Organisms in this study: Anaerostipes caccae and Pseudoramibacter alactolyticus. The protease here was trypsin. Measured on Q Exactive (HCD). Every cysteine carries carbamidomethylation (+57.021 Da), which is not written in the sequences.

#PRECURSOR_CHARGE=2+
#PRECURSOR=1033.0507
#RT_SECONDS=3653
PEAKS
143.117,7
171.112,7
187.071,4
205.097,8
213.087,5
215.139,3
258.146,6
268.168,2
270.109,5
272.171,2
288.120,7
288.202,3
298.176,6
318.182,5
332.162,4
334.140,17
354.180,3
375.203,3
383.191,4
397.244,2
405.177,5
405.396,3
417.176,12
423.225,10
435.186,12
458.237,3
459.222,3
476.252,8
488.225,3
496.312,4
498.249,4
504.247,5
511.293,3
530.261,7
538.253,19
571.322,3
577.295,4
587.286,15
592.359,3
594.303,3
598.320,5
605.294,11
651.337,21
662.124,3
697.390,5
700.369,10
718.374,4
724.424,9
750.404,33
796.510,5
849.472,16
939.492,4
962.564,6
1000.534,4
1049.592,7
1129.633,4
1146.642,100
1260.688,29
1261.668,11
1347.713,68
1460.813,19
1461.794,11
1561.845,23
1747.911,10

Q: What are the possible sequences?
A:
1. AVFGETISNPSLVVLDFEK (99%)

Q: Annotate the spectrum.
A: 143.117 -> a2; 171.112 -> b2; 187.071 -> GE internal; 205.097 -> FG internal; 215.139 -> TI internal; 258.146 -> y2-H2O; 270.109 -> GET-H2O internal; 288.120 -> GET internal; 298.176 -> PSL internal; 318.182 -> b3; 334.140 -> FGE internal; 375.203 -> b4; 397.244 -> PSLV internal; 423.225 -> y3; 435.186 -> FGET internal; 476.252 -> a5; 496.312 -> PSLVV internal; 504.247 -> b5; 538.253 -> y4; 577.295 -> a6; 587.286 -> b6-H2O; 605.294 -> b6; 651.337 -> y5; 700.369 -> b7-H2O; 718.374 -> b7; 750.404 -> y6; 849.472 -> y7; 939.492 -> y17-NH3 2+; 962.564 -> y8; 1049.592 -> y9; 1146.642 -> y10; 1260.688 -> y11; 1347.713 -> y12; 1460.813 -> y13; 1561.845 -> y14; 1747.911 -> y16

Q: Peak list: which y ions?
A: y3, y4, y5, y6, y7, y8, y9, y10, y11, y12, y13, y14 and y16.

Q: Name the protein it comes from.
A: O-acetylhomoserine aminocarboxypropyltransferase/cysteine synthase (ANACAC_00291, B0M9R8, Anaerostipes caccae), residues 149 to 167.

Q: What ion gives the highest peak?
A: That peak, m/z 1146.642, is y10: the last 10 residues (PSLVVLDFEK), charge 1+.

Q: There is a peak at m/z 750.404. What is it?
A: It is y6 at m/z 750.404: the last 6 residues (VLDFEK), charge 1+.